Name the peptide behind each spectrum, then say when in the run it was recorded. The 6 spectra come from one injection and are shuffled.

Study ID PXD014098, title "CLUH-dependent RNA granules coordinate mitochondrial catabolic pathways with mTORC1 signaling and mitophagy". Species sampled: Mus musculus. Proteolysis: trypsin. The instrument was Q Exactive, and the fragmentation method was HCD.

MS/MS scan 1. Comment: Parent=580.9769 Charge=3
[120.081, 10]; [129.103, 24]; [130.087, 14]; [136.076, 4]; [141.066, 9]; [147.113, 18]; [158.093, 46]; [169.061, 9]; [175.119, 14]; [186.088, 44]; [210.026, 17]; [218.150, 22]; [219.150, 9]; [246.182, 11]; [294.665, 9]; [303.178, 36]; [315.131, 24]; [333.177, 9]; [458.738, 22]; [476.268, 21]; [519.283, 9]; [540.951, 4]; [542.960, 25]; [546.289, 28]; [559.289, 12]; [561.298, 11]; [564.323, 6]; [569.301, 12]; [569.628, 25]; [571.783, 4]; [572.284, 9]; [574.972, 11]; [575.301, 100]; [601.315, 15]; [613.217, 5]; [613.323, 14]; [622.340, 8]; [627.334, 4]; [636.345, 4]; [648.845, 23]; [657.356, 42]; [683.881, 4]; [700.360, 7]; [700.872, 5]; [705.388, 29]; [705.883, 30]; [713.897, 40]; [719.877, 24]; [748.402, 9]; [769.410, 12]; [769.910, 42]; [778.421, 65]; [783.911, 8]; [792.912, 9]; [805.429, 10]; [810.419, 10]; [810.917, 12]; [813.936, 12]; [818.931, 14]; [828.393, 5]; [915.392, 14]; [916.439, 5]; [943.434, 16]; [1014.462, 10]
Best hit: NAEIAQQLREREQR 99%
Fragment matches: 158.09 a2 | 169.06 b2-17 | 175.12 y1 | 186.09 b2 | 294.67 y4^2 | 303.18 y2 | 315.13 b3 | 476.27 y11^3 | 519.28 y12^3 | 542.96 y13^3 | 574.97 precursor-18^3 | 575.30 precursor-17^3 | 613.32 y9-17^2 | 648.85 y10-17^2 | 657.36 y10^2 | 705.39 y11-17^2 | 713.90 y11^2 | 719.88 b12^2 | 769.41 y12-18^2 | 769.91 y12-17^2 | 778.42 y12^2 | 783.91 b13^2 | 805.43 y13-17^2 | 813.94 y13^2
Retention time: 50.3 min

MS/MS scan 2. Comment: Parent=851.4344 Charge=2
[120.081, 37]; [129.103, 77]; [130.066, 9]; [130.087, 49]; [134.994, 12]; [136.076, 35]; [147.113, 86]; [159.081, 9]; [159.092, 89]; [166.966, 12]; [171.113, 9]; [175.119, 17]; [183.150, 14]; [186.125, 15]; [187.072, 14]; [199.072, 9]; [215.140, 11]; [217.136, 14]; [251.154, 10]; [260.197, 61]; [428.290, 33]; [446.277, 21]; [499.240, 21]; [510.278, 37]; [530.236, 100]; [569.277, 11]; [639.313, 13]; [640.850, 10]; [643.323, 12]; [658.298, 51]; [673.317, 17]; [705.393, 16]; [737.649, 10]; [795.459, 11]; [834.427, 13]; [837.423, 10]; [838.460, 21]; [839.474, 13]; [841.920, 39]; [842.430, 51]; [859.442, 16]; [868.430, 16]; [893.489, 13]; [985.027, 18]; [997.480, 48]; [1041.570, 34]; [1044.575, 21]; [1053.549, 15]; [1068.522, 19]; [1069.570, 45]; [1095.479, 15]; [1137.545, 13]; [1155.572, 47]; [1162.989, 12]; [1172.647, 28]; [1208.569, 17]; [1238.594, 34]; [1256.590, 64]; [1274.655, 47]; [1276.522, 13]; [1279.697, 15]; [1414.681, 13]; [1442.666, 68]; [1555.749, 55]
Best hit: (pyro)-QRFDQPLEASTWLK 99%
Fragment matches: 120.08 imm F | 129.10 y1-18 | 130.09 y1-17 | 147.11 y1 | 159.09 imm W | 260.20 y2 | 446.28 y3 | 499.24 b8^2 | 530.24 b4 | 569.28 b10-18^2 | 658.30 b5 | 705.39 y6 | 834.43 y7 | 842.43 precursor-18^2 | 868.43 b7 | 997.48 b8 | 1044.58 y9 | 1068.52 b9 | 1137.55 b10-18 | 1172.65 y10 | 1238.59 b11-18 | 1256.59 b11 | 1414.68 a12 | 1442.67 b12 | 1555.75 b13
Retention time: 159.3 min

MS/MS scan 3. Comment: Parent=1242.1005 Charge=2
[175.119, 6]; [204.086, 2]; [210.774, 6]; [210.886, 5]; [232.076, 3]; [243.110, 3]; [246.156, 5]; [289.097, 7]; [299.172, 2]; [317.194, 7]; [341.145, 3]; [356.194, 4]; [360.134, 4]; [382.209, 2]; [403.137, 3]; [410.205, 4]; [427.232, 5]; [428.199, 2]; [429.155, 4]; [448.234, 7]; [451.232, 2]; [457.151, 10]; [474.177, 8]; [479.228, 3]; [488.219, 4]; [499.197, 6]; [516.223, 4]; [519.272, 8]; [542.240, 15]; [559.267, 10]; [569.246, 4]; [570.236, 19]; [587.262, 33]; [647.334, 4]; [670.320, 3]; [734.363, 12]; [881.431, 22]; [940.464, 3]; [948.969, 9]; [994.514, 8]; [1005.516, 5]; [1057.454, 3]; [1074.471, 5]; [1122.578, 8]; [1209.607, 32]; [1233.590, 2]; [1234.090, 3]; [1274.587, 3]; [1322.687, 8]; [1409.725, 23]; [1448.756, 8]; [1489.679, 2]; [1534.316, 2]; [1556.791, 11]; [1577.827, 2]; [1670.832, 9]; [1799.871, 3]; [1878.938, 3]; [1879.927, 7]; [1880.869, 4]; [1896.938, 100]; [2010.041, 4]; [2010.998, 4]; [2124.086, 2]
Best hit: AC(cam)GANLPENFSISQIFSQAMAAR 99%
Fragment matches: 175.12 y1 | 232.08 b2 | 243.11 internal-GAN | 246.16 y2 | 289.10 b3 | 299.17 internal-ANL | 317.19 y3 | 341.15 internal-PEN | 356.19 internal-GANL | 360.13 b4 | 403.14 internal-C(cam)GAN | 448.23 y4 | 457.15 b5-17 | 474.18 b5 | 488.22 internal-PENF | 519.27 y5 | 559.27 a6 | 569.25 b6-18 | 570.24 b6-17 | 587.26 b6 | 647.33 y6 | 734.36 y7 | 881.43 y8 | 940.46 y17-17^2 | 948.97 y17^2 | 994.51 y9 | 1005.52 y18^2 | 1074.47 b10 | 1122.58 y10 | 1209.61 y11 | 1233.59 precursor-17^2 | 1234.09 precursor-17^2 M+1 | 1274.59 b12 | 1322.69 y12 | 1409.73 y13 | 1489.68 b14 | 1556.79 y14 | 1670.83 y15 | 1799.87 y16 | 1896.94 y17
Retention time: 224.0 min

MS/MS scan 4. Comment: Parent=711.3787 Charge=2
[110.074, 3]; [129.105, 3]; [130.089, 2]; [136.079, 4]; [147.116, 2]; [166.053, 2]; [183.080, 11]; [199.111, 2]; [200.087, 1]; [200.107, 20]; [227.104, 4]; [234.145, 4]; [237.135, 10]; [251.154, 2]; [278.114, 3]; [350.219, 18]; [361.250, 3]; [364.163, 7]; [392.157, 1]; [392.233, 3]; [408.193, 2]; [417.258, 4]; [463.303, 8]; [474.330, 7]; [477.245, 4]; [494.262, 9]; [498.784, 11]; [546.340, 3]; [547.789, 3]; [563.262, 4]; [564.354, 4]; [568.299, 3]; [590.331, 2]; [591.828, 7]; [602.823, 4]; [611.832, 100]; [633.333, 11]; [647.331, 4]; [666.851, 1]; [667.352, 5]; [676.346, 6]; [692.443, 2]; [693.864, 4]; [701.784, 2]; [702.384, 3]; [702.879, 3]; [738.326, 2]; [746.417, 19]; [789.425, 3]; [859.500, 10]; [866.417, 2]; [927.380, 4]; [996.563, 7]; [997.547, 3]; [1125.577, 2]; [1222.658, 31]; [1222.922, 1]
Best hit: AQPEHIISEGRGK 99%
Fragment matches: 227.10 internal-PE | 364.16 internal-PEH | 408.19 b4-18 | 417.26 y4 | 477.25 internal-PEHI | 498.78 y9^2 | 563.26 b5 | 590.33 internal-PEHII | 602.82 y11-18^2 | 611.83 y11^2 | 633.33 y6 | 666.85 y12-18^2 | 667.35 y12-17^2 | 676.35 b6 | 746.42 y7 | 789.43 b7 | 859.50 y8 | 996.56 y9 | 1222.66 y11
Retention time: 29.3 min

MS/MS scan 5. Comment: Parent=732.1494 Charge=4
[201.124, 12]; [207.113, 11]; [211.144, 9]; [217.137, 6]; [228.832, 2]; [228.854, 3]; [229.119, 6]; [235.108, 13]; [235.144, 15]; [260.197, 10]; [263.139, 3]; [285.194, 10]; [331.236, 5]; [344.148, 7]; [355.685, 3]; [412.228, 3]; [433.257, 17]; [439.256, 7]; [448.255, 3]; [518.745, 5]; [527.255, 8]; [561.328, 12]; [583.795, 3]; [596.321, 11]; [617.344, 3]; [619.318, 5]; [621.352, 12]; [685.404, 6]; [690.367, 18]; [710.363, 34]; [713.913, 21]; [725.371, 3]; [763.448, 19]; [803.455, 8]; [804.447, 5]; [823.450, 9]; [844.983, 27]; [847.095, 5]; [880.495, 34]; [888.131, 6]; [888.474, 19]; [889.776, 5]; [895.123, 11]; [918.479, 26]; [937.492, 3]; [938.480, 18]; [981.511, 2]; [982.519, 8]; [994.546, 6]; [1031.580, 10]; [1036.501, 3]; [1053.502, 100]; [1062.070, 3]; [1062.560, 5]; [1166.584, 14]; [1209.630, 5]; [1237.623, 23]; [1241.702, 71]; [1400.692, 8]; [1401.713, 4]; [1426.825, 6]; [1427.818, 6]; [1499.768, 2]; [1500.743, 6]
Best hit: RLYYNLDDIAYVGKPLIDIETEALK 99%
Fragment matches: 201.12 internal-LD-28 | 207.11 internal-AY-28 | 211.14 internal-PL | 229.12 internal-LD | 235.11 internal-AY | 235.14 internal-YV-28 | 260.20 y2 | 263.14 internal-YV | 285.19 internal-VGK | 331.24 y3 | 344.15 internal-LDD | 355.69 b5^2 | 412.23 b6^2 | 433.26 b3 | 439.26 internal-PLID | 448.26 internal-YVGK | 518.75 b8-17^2 | 527.26 b8^2 | 561.33 y5 | 583.80 b9^2 | 596.32 b4 | 619.32 b10^2 | 621.35 y11^2 | 685.40 y12^2 | 690.37 y6 | 710.36 b5 | 713.91 y13^2 | 763.45 y14^2 | 803.46 y7 | 823.45 b6 | 844.98 y15^2 | 880.50 y16^2 | 918.48 y8 | 938.48 b7 | 994.55 y18^2 | 1031.58 y9 | 1053.50 b8 | 1062.07 b18^2 | 1166.58 b9 | 1209.63 a10 | 1237.62 b10 | 1241.70 y11 | 1400.69 b11 | 1426.83 y13 | 1427.82 y13 M+1 | 1499.77 b12
Retention time: 214.8 min

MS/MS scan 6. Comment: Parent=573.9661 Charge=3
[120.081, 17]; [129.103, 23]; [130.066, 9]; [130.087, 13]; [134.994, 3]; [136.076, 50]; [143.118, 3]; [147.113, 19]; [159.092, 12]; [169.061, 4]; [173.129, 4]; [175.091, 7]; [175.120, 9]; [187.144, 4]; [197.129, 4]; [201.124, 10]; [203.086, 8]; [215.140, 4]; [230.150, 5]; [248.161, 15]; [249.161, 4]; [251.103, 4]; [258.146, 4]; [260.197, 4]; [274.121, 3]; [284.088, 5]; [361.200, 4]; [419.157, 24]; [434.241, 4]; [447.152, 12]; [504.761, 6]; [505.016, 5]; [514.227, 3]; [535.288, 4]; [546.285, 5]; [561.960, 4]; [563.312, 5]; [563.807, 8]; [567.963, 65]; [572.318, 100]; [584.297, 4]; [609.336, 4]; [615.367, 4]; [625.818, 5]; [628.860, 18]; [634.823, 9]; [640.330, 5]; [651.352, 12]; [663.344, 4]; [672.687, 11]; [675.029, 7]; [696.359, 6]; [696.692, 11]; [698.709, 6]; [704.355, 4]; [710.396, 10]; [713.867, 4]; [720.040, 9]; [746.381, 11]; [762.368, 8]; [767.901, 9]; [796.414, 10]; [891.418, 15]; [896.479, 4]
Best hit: QGDYIPRQVQTWTK 99%
Fragment matches: 129.10 y1-18 | 130.09 y1-17 | 136.08 imm Y | 147.11 y1 | 159.09 imm W | 169.06 b2-17 | 230.15 y2-18 | 248.16 y2 | 284.09 b3-17 | 434.24 y3 | 447.15 b4-17 | 535.29 y4 | 563.31 y9-18^2 | 563.81 y9-17^2 | 567.96 precursor-18^3 | 572.32 y9^2 | 584.30 b10-18^2 | 628.86 y10^2 | 634.82 b11-18^2 | 663.34 y5 | 710.40 y11^2 | 767.90 y12^2 | 796.41 y13^2
Retention time: 100.8 min